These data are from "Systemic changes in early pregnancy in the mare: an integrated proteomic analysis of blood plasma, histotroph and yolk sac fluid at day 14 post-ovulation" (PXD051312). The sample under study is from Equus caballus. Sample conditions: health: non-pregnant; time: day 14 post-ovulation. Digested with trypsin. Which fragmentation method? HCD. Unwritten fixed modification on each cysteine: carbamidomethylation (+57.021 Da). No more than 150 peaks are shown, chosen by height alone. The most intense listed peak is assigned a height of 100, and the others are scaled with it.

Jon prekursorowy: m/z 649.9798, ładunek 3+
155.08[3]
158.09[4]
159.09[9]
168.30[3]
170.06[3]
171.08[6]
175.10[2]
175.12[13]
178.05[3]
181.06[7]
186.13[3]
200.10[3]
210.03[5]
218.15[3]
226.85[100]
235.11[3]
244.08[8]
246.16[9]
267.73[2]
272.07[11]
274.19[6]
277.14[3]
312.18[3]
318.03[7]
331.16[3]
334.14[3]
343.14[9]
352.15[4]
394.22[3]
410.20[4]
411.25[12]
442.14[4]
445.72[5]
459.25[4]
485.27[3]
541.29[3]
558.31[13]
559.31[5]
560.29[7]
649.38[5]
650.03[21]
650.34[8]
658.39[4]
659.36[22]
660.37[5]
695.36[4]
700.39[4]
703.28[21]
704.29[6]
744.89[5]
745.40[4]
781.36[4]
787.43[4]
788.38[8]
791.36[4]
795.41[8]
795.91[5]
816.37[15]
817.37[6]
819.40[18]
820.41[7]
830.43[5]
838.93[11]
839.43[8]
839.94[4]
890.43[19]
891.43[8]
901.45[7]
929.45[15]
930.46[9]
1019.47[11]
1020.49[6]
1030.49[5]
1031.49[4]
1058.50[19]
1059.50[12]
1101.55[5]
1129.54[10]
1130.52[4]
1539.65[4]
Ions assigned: 274.19 -> y2, 411.25 -> y3, 558.31 -> y4, 659.36 -> y5, 819.40 -> y6, 410.20 -> y6^2, 890.43 -> y7, 445.72 -> y7^2, 1019.47 -> y8, 744.89 -> y12^2, 795.41 -> y13^2, 838.93 -> y14^2, 272.07 -> b2, 703.28 -> b6, 352.15 -> b6^2, 816.37 -> b7, 929.45 -> b8, 1058.50 -> b9, 1129.54 -> b10, 394.22 -> y3-NH3, 541.29 -> y4-NH3, 830.43 -> y14-NH3^2, 442.14 -> b4-H2O, 343.14 -> b6-H2O^2, 244.08 -> a2, 788.38 -> a7, 559.31 -> y4 isotope, 660.37 -> y5 isotope, 704.29 -> b6 isotope, 745.40 -> y12^2 isotope, 795.91 -> y13^2 isotope, 839.43 -> y14^2 isotope, 891.43 -> y7 isotope, 930.46 -> b8 isotope, 1059.50 -> b9 isotope
Candidates, best first:
* [Gln->pyro-Glu]-QCSTSRLLEACTFHRV | 99%
Modifications: cyclisation to pyroglutamate on the N-terminus; Formula: C81H130N26O26S2; Calculated mass: 1946.9091 Da; Share of listed intensity explained: 51%; Bond coverage: 12 of 15; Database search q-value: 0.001; Protein match: Serotransferrin (TF, P27425); Protein positions: 691-706